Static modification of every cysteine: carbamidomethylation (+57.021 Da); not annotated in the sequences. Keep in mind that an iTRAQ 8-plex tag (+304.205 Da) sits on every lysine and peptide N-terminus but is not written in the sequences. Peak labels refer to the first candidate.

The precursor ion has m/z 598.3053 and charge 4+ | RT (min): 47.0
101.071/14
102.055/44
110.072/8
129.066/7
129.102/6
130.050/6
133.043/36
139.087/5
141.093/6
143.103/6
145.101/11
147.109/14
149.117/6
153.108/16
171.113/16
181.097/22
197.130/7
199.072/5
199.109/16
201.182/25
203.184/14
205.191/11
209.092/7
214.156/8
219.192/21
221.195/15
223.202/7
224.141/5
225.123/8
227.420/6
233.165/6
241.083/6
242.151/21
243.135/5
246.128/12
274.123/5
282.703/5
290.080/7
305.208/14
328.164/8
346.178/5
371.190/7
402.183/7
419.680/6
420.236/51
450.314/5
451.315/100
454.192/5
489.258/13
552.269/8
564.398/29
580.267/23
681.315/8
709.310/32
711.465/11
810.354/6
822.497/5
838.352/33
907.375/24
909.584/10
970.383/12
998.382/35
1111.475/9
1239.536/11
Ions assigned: {"y1 +K": 451.315, "y2 +I": 564.398, "y2^2+": 282.703, "y3 +F": 711.465, "b1 +D": 420.236, "b2 +C": 580.267, "b3 +E": 709.310, "b4 +E": 838.352, "b5 +C": 998.382, "b6 +I": 1111.475, "b7 +Q": 1239.536, "a2": 552.269, "a3": 681.315, "a4": 810.354, "a5": 970.383, "int QLE": 371.190, "imm. Q": 101.071, "imm. E": 102.055, "imm. C(cam)": 133.043}
Possible identities:
* DCEECIQLEPTFIK, probability 0.99
Molecular formula: C90[13C]14H168N24[15N]2O33S2 | Calculated mass: 2389.2119 Da | Precursor mass error: -8.3 ppm | Share of listed intensity explained: 51% | Cleavages seen: 10 of 13 | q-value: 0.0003 | Measured neutral mass: 2389.192 Da | Order taken from the database: L8-T11

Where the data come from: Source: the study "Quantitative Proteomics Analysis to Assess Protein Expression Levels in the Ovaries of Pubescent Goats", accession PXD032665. This sample is of Capra hircus origin. Sample conditions: strain: Anhui white goat; material: ovary; itraq mix: prepubertal and pubertal ovaries. Digested with trypsin. Which instrument? Q Exactive HF.